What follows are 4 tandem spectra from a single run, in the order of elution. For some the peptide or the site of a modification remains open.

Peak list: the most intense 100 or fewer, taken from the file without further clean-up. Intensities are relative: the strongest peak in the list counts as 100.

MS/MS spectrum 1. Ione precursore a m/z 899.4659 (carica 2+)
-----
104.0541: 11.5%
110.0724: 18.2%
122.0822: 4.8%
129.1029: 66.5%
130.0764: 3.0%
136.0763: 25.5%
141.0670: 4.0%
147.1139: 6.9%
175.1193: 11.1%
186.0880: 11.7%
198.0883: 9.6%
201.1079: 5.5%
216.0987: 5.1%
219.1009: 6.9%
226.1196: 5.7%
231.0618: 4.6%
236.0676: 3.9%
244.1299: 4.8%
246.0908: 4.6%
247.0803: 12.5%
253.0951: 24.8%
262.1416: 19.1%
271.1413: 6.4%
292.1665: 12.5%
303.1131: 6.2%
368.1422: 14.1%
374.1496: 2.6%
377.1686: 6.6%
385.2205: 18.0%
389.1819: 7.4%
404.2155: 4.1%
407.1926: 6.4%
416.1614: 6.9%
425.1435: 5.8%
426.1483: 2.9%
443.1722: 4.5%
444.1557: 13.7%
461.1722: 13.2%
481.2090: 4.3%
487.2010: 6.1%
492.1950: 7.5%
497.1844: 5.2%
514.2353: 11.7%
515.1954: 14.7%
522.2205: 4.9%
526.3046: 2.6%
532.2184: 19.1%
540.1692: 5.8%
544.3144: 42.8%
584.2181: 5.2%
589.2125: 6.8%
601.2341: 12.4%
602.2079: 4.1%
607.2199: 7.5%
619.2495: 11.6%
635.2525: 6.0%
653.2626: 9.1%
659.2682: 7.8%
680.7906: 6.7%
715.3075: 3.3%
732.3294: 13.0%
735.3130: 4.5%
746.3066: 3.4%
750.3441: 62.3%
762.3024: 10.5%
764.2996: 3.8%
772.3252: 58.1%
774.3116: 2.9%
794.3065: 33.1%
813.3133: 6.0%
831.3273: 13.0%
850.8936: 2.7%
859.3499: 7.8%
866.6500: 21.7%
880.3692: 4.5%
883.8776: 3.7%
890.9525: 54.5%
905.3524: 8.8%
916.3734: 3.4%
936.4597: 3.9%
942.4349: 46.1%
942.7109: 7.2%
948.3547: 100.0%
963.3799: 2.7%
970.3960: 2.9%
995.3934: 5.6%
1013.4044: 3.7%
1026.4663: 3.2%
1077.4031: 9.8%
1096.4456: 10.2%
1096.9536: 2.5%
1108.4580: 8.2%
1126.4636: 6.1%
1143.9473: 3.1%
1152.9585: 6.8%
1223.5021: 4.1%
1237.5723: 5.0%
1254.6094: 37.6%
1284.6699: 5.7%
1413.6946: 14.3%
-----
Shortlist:
* RIDEQQQQLDQLQR	moderate
Peak annotations: 175.1193 -> y1 | 1284.6699 -> y10 | 385.2205 -> b3 | 1254.6094 -> b10 | 1237.5723 -> b10-NH3 | 890.9525 -> precursor-NH3++

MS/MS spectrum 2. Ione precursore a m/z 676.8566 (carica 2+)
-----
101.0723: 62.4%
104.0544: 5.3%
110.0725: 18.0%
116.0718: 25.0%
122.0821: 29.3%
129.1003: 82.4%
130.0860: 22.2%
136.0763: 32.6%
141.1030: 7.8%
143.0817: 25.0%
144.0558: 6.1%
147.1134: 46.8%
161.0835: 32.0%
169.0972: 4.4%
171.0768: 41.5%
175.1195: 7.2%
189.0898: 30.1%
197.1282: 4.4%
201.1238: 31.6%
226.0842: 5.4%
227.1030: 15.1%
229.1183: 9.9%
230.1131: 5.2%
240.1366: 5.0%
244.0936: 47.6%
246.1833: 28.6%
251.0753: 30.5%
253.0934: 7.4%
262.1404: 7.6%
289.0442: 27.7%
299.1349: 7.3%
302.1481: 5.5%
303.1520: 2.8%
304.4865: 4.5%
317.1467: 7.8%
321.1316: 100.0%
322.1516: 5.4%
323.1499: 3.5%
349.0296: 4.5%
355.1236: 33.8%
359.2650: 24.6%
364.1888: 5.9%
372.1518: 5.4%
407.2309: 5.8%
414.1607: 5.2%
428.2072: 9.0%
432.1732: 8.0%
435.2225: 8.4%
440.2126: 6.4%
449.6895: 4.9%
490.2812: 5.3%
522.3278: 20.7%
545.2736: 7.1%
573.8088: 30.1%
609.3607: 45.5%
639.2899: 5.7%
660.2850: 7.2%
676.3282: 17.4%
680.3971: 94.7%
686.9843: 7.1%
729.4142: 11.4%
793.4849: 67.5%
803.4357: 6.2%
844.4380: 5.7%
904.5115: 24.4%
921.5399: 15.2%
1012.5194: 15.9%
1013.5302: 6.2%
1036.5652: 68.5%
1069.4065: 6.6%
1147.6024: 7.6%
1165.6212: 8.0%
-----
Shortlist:
* STQDQIASYLVK	very high
PTMs: none; Chemical formula: C59H97N15O21; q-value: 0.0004
Peak annotations: 147.1134 -> y1 | 246.1833 -> y2 | 359.2650 -> y3 | 522.3278 -> y4 | 609.3607 -> y5 | 680.3971 -> y6 | 793.4849 -> y7 | 921.5399 -> y8 | 1036.5652 -> y9 | 189.0898 -> b2 | 317.1467 -> b3 | 432.1732 -> b4 | 130.0860 -> y1-NH3 | 904.5115 -> y8-NH3 | 1147.6024 -> y10-NH3 | 573.8088 -> y10-H2O++ | 171.0768 -> b2-H2O | 299.1349 -> b3-H2O | 414.1607 -> b4-H2O | 230.1131 -> TQ internal | 244.0936 -> QD internal | 364.1888 -> SYL internal | 372.1518 -> QDQ internal | 435.2225 -> IASY internal | 101.0723 -> Q immonium | 136.0763 -> Y immonium

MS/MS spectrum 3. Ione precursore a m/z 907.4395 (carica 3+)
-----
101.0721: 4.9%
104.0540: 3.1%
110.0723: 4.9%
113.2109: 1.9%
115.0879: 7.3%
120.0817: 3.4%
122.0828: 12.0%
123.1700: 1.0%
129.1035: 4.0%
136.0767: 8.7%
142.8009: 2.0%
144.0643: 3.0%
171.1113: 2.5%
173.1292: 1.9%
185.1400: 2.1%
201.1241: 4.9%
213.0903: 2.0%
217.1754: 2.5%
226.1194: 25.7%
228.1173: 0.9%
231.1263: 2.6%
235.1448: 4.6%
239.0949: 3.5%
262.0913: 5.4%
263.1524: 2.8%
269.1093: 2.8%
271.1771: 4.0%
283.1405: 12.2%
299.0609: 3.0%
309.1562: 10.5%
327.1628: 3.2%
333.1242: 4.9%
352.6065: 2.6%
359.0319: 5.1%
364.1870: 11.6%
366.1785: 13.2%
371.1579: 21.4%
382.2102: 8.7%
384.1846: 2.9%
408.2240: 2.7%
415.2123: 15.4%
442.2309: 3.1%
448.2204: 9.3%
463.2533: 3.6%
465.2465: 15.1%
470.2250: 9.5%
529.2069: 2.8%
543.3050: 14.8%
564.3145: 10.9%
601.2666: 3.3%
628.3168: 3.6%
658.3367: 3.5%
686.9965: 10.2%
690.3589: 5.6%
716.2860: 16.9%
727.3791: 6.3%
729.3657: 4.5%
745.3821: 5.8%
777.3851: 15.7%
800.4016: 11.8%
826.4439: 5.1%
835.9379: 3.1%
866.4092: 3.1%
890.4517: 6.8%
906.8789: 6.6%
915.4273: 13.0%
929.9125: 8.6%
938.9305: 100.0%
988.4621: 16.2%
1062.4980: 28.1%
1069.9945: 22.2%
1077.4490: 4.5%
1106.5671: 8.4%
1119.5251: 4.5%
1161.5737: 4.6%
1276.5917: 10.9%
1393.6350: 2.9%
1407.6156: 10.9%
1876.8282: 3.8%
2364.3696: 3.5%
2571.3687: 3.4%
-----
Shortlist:
* VGPQTVYVPTGDVMDVFDAADKHMK	very high
PTMs: none; Chemical formula: C120H186N30O38S2; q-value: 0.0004
Peak annotations: 415.2123 -> y3 | 543.3050 -> y4 | 658.3367 -> y5 | 729.3657 -> y6 | 800.4016 -> y7 | 915.4273 -> y8 | 1062.4980 -> y9 | 1161.5737 -> y10 | 1276.5917 -> y11 | 1407.6156 -> y12 | 1876.8282 -> y17 | 938.9305 -> y17++ | 988.4621 -> y18++ | 1069.9945 -> y19++ | 1119.5251 -> y20++ | 382.2102 -> b4 | 745.3821 -> b7 | 929.9125 -> y17-H2O++ | 465.2465 -> b5-H2O | 564.3145 -> b6-H2O | 727.3791 -> b7-H2O | 826.4439 -> b8-H2O | 129.1035 -> a2 | 173.1292 -> TV-CO internal | 201.1241 -> TV internal | 226.1194 -> PQ internal | 283.1405 -> GPQ internal | 309.1562 -> PQT-H2O internal | 327.1628 -> PQT internal | 364.1870 -> TVY internal | 384.1846 -> GPQT internal | 463.2533 -> TVYV internal | 470.2250 -> PTGDV internal | 104.0540 -> M immonium | 110.0723 -> H immonium | 120.0817 -> F immonium | 136.0767 -> Y immonium

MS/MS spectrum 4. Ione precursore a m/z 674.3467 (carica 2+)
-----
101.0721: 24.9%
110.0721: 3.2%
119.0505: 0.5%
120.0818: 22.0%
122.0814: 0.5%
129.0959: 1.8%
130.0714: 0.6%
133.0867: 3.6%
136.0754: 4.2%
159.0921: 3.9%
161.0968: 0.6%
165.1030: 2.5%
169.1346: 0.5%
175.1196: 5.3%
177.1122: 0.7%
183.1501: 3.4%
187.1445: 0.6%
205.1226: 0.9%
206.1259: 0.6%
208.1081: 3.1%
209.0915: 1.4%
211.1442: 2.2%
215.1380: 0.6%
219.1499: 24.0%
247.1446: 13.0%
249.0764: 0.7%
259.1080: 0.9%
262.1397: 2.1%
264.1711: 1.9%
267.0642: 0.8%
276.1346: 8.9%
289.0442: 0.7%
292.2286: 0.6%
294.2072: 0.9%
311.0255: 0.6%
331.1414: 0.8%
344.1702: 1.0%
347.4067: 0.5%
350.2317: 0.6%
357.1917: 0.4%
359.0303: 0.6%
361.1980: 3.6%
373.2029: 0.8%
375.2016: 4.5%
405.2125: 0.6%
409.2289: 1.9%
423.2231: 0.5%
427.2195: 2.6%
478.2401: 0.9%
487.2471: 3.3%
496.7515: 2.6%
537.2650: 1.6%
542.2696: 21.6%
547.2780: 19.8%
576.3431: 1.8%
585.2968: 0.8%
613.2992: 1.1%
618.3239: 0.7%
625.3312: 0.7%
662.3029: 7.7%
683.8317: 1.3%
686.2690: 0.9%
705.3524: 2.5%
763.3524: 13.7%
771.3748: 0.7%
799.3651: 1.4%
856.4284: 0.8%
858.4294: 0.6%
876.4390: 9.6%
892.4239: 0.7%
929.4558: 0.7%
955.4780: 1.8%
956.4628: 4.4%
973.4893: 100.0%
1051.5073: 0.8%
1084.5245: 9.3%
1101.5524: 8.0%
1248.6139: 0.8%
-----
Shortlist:
* VFQPLTDWWR	very high
PTMs: none; Chemical formula: C66H90N16O15; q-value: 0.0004
Peak annotations: 175.1196 -> y1 | 361.1980 -> y2 | 547.2780 -> y3 | 662.3029 -> y4 | 763.3524 -> y5 | 876.4390 -> y6 | 973.4893 -> y7 | 487.2471 -> y7++ | 1101.5524 -> y8 | 1248.6139 -> y9 | 247.1446 -> b2 | 375.2016 -> b3 | 344.1702 -> y2-NH3 | 858.4294 -> y6-H2O | 955.4780 -> y7-H2O | 956.4628 -> y7-NH3 | 478.2401 -> y7-H2O++ | 1084.5245 -> y8-NH3 | 542.2696 -> y8-H2O++ | 357.1917 -> b3-H2O | 219.1499 -> a2 | 183.1501 -> PL-CO internal | 187.1445 -> LT-CO internal | 211.1442 -> PL internal | 215.1380 -> LT internal | 276.1346 -> FQ internal | 427.2195 -> PLTD internal | 613.2992 -> PLTDW internal | 101.0721 -> Q immonium | 120.0818 -> F immonium | 159.0921 -> W immonium

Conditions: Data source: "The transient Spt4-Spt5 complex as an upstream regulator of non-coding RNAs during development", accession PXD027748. Sample species: Paramecium tetraurelia. Anti-FLAG M2 agarose immunoprecipitation from whole-cell lysates, glycine or 3xFLAG peptide elution; TCEP reduction, MMTS blocking, trypsin digestion; nanoACQUITY RP-18 nano-LC, 160 min ACN gradient, Q Exactive data-dependent MS/MS. Experimental condition: material: whole-cell extract; time: beginning of sexual cycle (meiosis); medium: WGP medium, then starved; extract: anti-FLAG immunoprecipitate. Cleavage enzyme: trypsin. MS instrument: Q Exactive.